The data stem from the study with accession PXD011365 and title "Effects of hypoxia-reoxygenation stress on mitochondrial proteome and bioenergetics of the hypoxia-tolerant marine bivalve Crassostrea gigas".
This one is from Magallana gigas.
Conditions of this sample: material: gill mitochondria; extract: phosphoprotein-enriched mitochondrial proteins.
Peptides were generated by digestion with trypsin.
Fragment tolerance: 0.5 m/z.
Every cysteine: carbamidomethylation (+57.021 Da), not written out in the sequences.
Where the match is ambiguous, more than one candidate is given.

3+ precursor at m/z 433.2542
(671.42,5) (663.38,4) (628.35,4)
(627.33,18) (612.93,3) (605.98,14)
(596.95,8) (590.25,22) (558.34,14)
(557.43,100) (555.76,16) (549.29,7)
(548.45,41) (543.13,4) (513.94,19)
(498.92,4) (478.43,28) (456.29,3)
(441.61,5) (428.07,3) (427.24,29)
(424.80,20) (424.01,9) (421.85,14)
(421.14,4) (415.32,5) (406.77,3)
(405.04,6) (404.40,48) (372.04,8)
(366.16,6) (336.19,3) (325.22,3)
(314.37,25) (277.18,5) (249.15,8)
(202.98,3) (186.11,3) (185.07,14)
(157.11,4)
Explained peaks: 157.11 = a2, 185.07 = b2, 314.37 = y6++, 325.22 = b4-H2O, 336.19 = b7++, 372.04 = y11+++, 404.40 = y12+++, 421.85 = y8++, 427.24 = p-H2O+++, 456.29 = b5, 478.43 = y9++, 513.94 = y10++, 543.13 = b6, 548.45 = y11-H2O++, 557.43 = y11++, 605.98 = y12++, 627.33 = y6, 628.35 = y6 13C, 671.42 = b7
Sequence: SPSAISKPVANVK, 99%
Share of listed intensity explained: 71% | Order not fixed by the main ion series: P8-K13